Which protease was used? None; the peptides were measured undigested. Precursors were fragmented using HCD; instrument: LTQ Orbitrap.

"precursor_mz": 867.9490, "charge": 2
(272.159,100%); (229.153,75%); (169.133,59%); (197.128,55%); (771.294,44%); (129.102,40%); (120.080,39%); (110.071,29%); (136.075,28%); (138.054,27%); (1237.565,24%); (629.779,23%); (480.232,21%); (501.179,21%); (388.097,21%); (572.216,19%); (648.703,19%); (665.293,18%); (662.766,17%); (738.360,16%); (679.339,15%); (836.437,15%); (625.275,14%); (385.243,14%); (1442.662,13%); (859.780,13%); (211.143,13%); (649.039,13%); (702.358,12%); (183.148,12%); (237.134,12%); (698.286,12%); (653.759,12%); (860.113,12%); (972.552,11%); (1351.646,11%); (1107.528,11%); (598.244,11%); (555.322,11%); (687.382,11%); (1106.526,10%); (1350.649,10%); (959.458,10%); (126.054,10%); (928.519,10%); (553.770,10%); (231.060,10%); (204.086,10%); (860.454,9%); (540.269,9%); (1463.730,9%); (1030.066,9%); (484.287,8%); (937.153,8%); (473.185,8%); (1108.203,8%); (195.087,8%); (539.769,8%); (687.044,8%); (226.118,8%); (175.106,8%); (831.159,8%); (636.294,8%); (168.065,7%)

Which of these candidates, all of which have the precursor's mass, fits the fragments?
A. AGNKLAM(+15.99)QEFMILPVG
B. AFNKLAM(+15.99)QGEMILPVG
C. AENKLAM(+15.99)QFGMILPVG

Option: A; peptide: AGNKLAM(+15.99)QEFMILPVG.

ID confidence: 99%
What each peak is: 120.080 immonium F | 175.106 y2 | 272.159 y3 | 385.243 y4 | 480.232 b9++ | 484.287 b5 | 553.770 b10++ | 555.322 b6 | 702.358 b7 | 959.458 b9 | 1106.526 b10 | 1107.528 b10 isotope | 1237.565 b11 | 1350.649 b12 | 1351.646 b12 isotope | 1463.730 b13